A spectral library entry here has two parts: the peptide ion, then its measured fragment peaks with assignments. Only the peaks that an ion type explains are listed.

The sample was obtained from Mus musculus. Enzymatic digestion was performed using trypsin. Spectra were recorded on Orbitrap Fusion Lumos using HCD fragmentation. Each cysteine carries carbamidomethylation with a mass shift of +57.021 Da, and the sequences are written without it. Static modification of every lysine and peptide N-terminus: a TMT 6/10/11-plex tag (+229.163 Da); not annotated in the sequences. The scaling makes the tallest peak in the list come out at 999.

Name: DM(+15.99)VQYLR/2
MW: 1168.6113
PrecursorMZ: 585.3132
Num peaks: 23
136.076 46 Imm-Y
158.092 16 y1-NH3
175.119 99 y1
230.170 34 whole tag
271.177 25 y2-NH3
317.202 74 a1
345.197 49 b1
428.234 27 b2-CH4SO
434.240 17 y3-NH3
492.233 20 b2
527.303 58 b3-CH4SO
553.314 999 precursor-CH4SO²⁺
563.306 15 a3
579.325 15 y4
591.301 23 b3
655.361 149 b4-CH4SO
661.367 17 y5-NH3
678.393 36 y5
719.359 35 b4
761.430 132 y6-CH4SO
818.424 105 b5-CH4SO
882.422 19 b5
931.508 29 b6-CH4SO
Posterior probability: 99%

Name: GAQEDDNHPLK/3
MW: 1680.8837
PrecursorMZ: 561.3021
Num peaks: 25
224.114 21 int NH-CO
230.170 113 whole tag
252.109 39 int NH
287.192 28 b1
293.710 89 y3²⁺
330.234 23 a2
358.229 72 b2
376.276 363 y1
458.292 23 a3
486.287 100 b3
489.360 254 y2
548.746 40 b8²⁺
555.626 45 precursor-NH3³⁺
586.413 999 y3
587.335 30 a4
615.330 86 b4
730.357 174 b5
845.383 504 b6
931.431 140 a7
941.414 26 b7-H2O
942.400 36 b7-NH3
959.426 677 b7
1068.490 52 a8
1079.458 45 b8-NH3
1096.485 44 b8
Posterior probability: 99%

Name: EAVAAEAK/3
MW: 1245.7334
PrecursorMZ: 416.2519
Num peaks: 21
173.092 86 int AE-CO
183.076 38 int AE-H2O
201.087 58 int AE
230.170 417 whole tag
331.218 95 a1
359.213 382 b1
376.276 954 y1
402.255 180 a2
430.250 964 b2
430.286 52 y2-NH3
447.313 704 y2
501.323 222 a3
529.318 999 b3
558.344 162 y3-H2O
572.360 95 a4
576.355 234 y3
600.355 834 b4
643.397 36 a5
647.392 80 y4
671.392 209 b5
718.429 42 y5
Posterior probability: 99%

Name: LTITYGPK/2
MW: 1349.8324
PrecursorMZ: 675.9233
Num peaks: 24
136.076 131 Imm-Y
230.170 999 whole tag
315.259 292 a1
343.254 381 b1
376.276 353 y1
416.307 76 a2
426.292 59 b2-H2O
444.302 496 b2
473.328 449 y2
529.391 112 a3
530.350 679 y3
539.375 85 b3-H2O
557.386 306 b3
640.422 167 b4-H2O
658.434 421 b4
666.919 105 precursor-H2O²⁺
693.413 409 y4
793.501 104 a5
794.460 522 y5
803.486 137 b5-H2O
821.497 216 b5
878.518 263 b6
907.543 219 y6
1008.591 432 y7
Posterior probability: 99%

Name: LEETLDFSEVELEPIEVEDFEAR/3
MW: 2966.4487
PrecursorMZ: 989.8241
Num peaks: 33
120.080 245 Imm-F
175.118 69 y1
183.149 145 int PI-CO
201.123 57 int LD-CO
211.144 57 int PI
217.081 59 int SE
229.118 114 int LD
246.155 133 y2
340.186 99 int LEP
522.267 256 y4
601.339 140 b3
637.294 109 y5
684.376 68 b4-H2O
702.387 291 b4
766.336 90 y6
815.471 274 b5
865.405 190 y7
930.498 911 b6
994.447 169 y8
1077.567 266 b7
1107.532 88 y9
1146.588 161 b8-H2O
1164.597 146 b8
1204.584 999 y10
1275.630 121 b9-H2O
1293.641 330 b9
1315.617 78 y11-H2O
1333.627 182 y11
1392.710 79 b10
1446.710 121 y12
1521.753 82 b11
1575.756 68 y13
1576.757 89 y13+i
Posterior probability: 99%